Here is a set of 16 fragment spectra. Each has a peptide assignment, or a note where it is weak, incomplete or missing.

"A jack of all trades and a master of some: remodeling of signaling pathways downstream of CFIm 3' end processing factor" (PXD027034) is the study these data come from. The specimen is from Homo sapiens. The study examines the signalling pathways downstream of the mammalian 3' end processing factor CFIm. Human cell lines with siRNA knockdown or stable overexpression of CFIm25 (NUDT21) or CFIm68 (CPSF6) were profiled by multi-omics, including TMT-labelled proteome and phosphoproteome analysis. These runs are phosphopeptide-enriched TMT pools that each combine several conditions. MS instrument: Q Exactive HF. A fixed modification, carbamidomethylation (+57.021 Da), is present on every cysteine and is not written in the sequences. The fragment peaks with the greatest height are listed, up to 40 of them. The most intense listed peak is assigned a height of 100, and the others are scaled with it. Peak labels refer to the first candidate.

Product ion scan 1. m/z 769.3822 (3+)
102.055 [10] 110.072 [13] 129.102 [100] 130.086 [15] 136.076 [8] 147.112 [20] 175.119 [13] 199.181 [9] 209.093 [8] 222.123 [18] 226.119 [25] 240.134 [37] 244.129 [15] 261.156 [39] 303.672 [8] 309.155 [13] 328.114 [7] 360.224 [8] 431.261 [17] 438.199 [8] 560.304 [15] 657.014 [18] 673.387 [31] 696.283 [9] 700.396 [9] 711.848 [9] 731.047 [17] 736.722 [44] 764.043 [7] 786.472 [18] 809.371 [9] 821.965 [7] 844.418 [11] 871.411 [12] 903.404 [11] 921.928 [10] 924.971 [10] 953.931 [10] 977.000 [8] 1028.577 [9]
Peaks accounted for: no assignments
Possible identities: unknown

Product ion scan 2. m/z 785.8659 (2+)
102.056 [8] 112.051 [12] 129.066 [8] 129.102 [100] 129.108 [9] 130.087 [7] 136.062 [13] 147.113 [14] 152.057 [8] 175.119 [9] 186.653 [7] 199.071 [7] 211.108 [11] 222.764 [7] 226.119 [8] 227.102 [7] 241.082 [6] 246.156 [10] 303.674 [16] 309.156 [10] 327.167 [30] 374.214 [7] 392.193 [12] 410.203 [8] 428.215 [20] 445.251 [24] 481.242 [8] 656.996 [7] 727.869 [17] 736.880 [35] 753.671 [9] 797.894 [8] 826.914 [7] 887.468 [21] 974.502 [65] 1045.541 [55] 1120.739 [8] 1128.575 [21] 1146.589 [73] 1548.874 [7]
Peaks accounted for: 175.12 is y1 | 199.07 is b2-H3PO4 | 246.16 is y2 | 327.17 is b3-H3PO4 | 374.21 is y3 | 428.22 is b4-H3PO4 | 445.25 is y4 | 736.88 is p-H3PO4^2 | 887.47 is y8 | 974.50 is y9 | 1045.54 is y10 | 1128.58 is y11-H2O | 1146.59 is y11
Possible identities:
- (ac)-S(ph)SKTASTNNIAQAR (confidence 60%)
- (ac)-SS(ph)KTASTNNIAQAR (confidence 40%)
Protein's organism: Homo sapiens

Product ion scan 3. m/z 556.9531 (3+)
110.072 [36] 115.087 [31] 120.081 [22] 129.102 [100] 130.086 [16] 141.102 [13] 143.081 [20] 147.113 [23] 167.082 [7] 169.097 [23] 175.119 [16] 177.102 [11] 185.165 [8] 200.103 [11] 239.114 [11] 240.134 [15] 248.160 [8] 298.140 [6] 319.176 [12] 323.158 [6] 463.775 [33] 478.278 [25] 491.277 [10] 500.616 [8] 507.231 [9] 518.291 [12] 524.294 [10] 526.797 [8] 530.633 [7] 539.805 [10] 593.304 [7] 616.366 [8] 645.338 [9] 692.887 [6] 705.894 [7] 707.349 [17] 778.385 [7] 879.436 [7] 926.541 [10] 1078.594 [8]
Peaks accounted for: no assignments
Possible identities: no confident match

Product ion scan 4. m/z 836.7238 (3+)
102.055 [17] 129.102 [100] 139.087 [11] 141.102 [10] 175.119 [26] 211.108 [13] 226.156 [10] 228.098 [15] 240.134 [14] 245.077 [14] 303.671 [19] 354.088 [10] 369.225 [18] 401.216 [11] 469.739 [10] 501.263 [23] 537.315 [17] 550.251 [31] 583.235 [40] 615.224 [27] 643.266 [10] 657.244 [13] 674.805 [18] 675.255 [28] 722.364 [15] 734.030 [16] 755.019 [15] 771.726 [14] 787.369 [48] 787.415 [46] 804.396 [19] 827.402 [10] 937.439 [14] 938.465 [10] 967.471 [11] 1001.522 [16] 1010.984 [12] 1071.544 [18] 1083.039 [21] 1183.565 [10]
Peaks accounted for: no assignments
Possible identities: none found

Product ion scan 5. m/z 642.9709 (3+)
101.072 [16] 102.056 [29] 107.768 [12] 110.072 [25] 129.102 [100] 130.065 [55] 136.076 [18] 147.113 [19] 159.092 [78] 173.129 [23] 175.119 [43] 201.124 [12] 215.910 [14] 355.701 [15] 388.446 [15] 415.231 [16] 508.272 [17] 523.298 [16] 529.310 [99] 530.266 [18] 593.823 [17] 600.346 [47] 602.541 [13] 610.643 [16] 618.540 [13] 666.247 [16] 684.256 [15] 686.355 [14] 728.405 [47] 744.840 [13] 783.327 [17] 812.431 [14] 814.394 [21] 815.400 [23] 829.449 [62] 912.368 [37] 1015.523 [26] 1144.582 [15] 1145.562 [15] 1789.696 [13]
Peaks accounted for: 101.07 is immonium Q | 102.06 is immonium E | 159.09 is immonium W | 175.12 is y1 | 355.70 is y6-H2O^2 | 415.23 is y7^2 | 508.27 is y8^2 | 529.31 is y4 | 600.35 is y5 | 666.25 is b6-H2O | 684.26 is b6 | 728.41 is y6 | 783.33 is b7 | 812.43 is y7-NH3 | 814.39 is b8-H3PO4 | 829.45 is y7 | 912.37 is b8 | 1015.52 is y8 | 1144.58 is y9
Possible identities:
- KDS(ph)SSVVEWTQAPKER (confidence 45%)
- KDSS(ph)SVVEWTQAPKER (confidence 40%)
- KDSSS(ph)VVEWTQAPKER (confidence 10%)
Protein's organism: Homo sapiens

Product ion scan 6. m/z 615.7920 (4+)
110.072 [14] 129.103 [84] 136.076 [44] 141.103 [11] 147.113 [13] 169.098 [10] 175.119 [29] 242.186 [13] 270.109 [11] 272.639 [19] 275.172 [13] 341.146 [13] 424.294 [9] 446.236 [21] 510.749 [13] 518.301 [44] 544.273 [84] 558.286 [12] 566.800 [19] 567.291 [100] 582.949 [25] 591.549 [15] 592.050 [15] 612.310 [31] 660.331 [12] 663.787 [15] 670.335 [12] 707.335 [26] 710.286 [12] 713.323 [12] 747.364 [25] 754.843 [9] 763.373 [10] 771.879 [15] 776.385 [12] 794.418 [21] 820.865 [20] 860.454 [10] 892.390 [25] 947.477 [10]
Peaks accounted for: no assignments
Possible identities: no reliable match

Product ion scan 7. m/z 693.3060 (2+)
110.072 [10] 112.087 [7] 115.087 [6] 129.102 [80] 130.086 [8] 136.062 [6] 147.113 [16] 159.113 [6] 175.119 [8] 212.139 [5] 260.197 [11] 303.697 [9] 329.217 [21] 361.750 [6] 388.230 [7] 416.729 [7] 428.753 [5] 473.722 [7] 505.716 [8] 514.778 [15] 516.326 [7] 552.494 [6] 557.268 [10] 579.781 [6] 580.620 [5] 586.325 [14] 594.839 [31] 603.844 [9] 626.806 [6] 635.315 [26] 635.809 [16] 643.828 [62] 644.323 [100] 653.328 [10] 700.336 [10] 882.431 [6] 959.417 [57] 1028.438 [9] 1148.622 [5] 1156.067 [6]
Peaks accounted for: no assignments
Possible identities: no reliable match

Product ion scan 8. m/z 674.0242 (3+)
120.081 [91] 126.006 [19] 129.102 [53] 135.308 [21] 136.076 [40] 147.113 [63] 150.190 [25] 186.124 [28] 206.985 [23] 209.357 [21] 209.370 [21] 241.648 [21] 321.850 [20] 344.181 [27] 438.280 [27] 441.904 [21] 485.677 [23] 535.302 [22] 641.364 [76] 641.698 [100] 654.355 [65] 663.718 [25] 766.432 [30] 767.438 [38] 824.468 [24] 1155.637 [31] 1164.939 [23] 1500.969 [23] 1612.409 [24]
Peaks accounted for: no assignments
Possible identities: no reliable match

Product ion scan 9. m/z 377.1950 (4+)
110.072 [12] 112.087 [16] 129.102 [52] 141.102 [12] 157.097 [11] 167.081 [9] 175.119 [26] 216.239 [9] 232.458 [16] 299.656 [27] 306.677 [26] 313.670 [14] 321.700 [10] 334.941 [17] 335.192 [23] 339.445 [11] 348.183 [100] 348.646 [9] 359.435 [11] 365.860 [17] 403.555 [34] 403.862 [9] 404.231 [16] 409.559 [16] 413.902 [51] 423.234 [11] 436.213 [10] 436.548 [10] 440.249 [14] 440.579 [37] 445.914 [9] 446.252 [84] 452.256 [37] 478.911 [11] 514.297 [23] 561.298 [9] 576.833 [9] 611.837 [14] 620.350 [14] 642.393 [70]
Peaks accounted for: no assignments
Possible identities: not identified

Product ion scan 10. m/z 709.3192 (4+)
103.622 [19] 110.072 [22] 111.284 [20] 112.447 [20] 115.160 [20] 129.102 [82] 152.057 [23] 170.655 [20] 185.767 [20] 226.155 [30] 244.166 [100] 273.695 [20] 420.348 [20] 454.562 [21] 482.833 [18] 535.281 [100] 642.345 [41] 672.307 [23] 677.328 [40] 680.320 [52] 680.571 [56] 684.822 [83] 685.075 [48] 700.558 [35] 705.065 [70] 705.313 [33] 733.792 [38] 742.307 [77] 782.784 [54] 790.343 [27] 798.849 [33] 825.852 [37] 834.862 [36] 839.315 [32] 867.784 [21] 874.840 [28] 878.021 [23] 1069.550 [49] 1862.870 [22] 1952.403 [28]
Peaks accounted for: no assignments
Possible identities: none found

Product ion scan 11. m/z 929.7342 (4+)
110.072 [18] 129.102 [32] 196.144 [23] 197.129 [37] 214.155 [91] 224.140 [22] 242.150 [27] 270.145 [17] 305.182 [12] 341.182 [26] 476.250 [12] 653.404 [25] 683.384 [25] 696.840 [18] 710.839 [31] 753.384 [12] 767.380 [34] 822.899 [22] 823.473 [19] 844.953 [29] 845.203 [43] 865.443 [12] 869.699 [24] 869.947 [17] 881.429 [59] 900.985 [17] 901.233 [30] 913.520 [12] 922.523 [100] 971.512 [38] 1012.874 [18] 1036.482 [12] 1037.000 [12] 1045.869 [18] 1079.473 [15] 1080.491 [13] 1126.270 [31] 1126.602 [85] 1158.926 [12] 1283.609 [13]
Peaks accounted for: no assignments
Possible identities: unidentified

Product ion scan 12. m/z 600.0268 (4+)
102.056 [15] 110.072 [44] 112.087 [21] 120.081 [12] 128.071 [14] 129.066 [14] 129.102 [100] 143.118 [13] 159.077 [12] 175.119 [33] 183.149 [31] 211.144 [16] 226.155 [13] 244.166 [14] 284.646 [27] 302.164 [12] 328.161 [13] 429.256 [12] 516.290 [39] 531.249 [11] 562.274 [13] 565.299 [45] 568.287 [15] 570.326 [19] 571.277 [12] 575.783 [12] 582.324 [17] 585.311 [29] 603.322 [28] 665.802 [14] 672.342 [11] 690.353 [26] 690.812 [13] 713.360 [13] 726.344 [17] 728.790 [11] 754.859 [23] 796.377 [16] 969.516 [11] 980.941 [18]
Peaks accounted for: no assignments
Possible identities: not identified

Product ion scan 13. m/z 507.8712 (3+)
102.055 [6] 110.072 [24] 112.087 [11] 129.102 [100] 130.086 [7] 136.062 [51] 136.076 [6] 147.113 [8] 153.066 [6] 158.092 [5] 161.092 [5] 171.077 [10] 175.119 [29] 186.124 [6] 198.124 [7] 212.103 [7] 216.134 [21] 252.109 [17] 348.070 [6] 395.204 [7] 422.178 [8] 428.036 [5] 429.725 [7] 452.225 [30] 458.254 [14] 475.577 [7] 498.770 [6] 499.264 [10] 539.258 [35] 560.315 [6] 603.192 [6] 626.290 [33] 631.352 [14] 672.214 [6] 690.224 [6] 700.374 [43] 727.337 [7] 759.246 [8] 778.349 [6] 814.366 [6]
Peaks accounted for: 110.07 is immonium H | 112.09 is immonium R-NH3 | 136.08 is immonium Y | 158.09 is y1-NH3 | 175.12 is y1 | 252.11 is b2 | 395.20 is y3 | 422.18 is b4-H3PO4 | 452.23 is y4 | 539.26 is y5 | 603.19 is b5-H2O | 626.29 is y6 | 690.22 is b6-H2O | 727.34 is y7 | 814.37 is y8
Possible identities:
- HNS(ph)TTSSTSSGGYR (confidence 55%)
- HNST(ph)TSSTSSGGYR (confidence 25%)
- HNSTT(ph)SSTSSGGYR (confidence 10%)
- HNSTTS(ph)STSSGGYR (confidence 5%)
Protein's organism: Homo sapiens

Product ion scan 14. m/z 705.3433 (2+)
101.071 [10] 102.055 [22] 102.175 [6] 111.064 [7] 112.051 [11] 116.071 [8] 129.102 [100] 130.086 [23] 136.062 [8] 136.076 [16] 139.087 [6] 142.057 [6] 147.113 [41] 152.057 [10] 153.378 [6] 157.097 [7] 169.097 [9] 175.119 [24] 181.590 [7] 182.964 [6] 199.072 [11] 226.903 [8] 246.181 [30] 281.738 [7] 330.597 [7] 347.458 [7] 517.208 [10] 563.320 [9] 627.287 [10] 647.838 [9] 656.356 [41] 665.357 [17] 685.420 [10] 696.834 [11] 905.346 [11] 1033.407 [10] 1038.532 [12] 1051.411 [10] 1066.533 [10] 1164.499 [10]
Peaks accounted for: 101.07 is immonium Q | 129.10 is y1-H2O | 130.09 is y1-NH3 | 147.11 is y1 | 246.18 is y2 | 517.21 is b9-H2O^2 | 563.32 is y10-H3PO4^2 | 627.29 is b6-H3PO4 | 647.84 is y11^2 | 656.36 is p-H3PO4^2 | 685.42 is y6 | 696.83 is p-NH3^2 | 905.35 is b8-H2O | 1033.41 is b9-H2O | 1051.41 is b9 | 1066.53 is b10-H3PO4 | 1164.50 is b10
Possible identities:
- DATNRS(ph)PTQIVK (confidence 85%)
- DAT(ph)NRSPTQIVK (confidence 15%)
Formula: C55H97N18O23P
Cleavages seen: 5 of 11
Protein's organism: Homo sapiens

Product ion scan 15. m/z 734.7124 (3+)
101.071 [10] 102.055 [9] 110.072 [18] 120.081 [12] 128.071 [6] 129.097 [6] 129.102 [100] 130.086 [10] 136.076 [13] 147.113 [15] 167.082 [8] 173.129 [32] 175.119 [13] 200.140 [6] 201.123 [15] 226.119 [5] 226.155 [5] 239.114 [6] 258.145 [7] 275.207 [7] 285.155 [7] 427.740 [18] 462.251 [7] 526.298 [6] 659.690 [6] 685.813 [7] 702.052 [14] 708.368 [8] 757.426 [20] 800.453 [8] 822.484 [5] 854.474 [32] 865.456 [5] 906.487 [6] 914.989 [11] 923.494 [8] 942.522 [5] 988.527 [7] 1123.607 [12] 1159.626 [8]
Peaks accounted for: 101.07 is immonium Q | 102.06 is immonium E | 120.08 is immonium F | 129.10 is y1-H2O | 130.09 is y1-NH3 | 136.08 is immonium Y | 147.11 is y1 | 275.21 is y2 | 427.74 is y7^2 | 462.25 is y8-H3PO4^2 | 702.05 is p-H3PO4^3 | 708.37 is int. PPEQQK | 757.43 is y6 | 854.47 is y7 | 865.46 is y15-H3PO4^2 | 914.99 is y16-H3PO4^2 | 923.49 is y8-H3PO4 | 988.53 is y17-H3PO4^2 | 1123.61 is y10-H3PO4
Possible identities:
- KFVDKYSISLS(ph)PPEQQKK (confidence 98%)
Formula: C97H157N24O32P
Cleavages seen: 4 of 17
Protein's organism: Homo sapiens

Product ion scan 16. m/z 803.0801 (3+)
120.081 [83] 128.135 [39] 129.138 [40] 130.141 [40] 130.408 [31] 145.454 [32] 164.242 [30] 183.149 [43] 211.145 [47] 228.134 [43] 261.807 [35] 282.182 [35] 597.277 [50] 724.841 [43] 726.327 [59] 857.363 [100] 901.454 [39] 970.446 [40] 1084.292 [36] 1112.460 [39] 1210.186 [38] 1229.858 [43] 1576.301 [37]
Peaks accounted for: no assignments
Possible identities: unassigned